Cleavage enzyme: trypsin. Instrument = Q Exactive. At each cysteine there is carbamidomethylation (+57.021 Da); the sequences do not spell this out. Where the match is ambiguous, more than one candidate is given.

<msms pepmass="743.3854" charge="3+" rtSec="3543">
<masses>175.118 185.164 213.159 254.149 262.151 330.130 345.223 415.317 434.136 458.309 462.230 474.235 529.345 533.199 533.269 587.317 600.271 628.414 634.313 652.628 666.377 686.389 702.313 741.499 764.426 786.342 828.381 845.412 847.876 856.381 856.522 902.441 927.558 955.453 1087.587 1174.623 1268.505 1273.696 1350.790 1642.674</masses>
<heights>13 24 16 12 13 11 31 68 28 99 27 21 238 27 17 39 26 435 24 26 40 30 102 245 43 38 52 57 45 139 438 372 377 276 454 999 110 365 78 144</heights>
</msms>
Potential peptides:
1. LVEAECPGVVSCADIVALVAR (confident, 99%)
PTMs: only the fixed ones; Share of listed intensity explained: 77%; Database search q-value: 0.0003; Observed mass: 2227.134 Da
Peak assignments: 175.118 (y1) | 345.223 (y3) | 458.309 (y4) | 529.345 (y5) | 628.414 (y6) | 741.499 (y7) | 856.522 (y8) | 927.558 (y9) | 1087.587 (y10) | 1174.623 (y11) | 1273.696 (y12) | 213.159 (b2) | 702.313 (b6) | 856.381 (b8) | 955.453 (b9) | 185.164 (a2) | 330.130 (int EAE) | 434.136 (int SCAD)
Likely also present: VPGYGVITNIINGQFECGM[Oxidation]GPNTAAESR [z=4] - 254.149 (b3) | 262.151 (y2) | 462.230 (y4) | 474.235 (b5) | 533.269 (y5) | 634.313 (y6) | 686.389 (b7) | 845.412 (y8)